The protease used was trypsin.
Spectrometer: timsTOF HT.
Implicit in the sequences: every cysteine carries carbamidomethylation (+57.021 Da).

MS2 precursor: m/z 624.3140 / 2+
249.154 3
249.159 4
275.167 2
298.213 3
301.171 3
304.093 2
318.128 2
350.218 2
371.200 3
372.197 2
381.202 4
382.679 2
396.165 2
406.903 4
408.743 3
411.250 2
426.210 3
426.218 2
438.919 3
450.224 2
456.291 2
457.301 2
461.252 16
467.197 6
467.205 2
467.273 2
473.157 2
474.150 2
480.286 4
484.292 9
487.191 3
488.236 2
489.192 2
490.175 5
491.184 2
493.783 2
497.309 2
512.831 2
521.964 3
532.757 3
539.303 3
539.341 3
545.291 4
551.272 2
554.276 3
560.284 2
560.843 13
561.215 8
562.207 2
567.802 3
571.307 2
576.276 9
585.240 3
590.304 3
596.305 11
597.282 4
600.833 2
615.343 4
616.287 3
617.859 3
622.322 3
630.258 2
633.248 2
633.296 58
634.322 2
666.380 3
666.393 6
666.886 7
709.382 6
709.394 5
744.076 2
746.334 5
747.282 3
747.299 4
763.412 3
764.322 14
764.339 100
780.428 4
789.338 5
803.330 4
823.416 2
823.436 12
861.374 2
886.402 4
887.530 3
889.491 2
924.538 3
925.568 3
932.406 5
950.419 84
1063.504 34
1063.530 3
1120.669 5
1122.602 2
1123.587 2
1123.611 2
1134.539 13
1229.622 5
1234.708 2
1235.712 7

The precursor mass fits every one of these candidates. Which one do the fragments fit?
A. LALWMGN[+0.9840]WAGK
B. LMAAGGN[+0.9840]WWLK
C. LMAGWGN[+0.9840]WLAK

The peptide is LALWMGN[+0.9840]WAGK (A).

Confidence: 0.99
Peaks accounted for: y3 = 275.167; b3 = 298.213; int. WM = 318.128; y7(2+) = 382.679; y4 = 461.252; y8-NH3(2+) = 467.197; b4 = 484.292; int. LWMG = 488.236; int. WMGN[+0.9840] = 490.175; y5 = 576.276; y6 = 633.296; y7 = 764.339; y8 = 950.419; y9 = 1063.504; y10 = 1134.539